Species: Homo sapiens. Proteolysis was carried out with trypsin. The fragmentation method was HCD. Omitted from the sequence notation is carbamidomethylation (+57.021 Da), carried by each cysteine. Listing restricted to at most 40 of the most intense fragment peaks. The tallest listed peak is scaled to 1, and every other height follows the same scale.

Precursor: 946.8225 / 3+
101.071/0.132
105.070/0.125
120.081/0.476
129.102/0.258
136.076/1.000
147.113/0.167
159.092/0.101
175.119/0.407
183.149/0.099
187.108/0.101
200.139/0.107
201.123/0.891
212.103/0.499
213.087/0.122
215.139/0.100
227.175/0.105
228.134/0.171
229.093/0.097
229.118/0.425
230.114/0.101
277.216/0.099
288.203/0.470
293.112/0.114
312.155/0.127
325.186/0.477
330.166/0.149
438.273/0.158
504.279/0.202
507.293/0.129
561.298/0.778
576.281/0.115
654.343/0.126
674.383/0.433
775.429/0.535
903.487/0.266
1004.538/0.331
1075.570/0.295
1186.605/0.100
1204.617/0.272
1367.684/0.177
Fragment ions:
y1: 175.12
y2: 288.20
y4: 504.28
y5: 561.30
y6: 674.38
y7: 775.43
y8: 903.49
y9: 1004.54
y10: 1075.57
y11: 1204.62
y12: 1367.68
b2: 229.12
b3: 330.17
b6: 654.34
y11-H2O: 1186.61
b3-H2O: 312.16
a2: 201.12
internal-NL-CO: 200.14
internal-PN: 212.10
internal-IT: 215.14
internal-LL: 227.18
internal-NL: 228.13
internal-NN: 229.09
internal-TQ: 230.11
internal-YE: 293.11
internal-PNL: 325.19
internal-PNLL: 438.27
imm. Q: 101.07
imm. Y: 136.08
Putative IDs:
1) DITPNLLSLLNNYYEATQTIGSEIR (prob. 99%)
Chemical formula: C125H200N32O43; Explained intensity: 83%; Cleavages seen: 14 of 24; From protein: Apolipoprotein L3 (APOL3, O95236); Protein's organism: Homo sapiens; Residues the ladder does not order: D1-I2, P4-L6, L7-Y13, S22-E23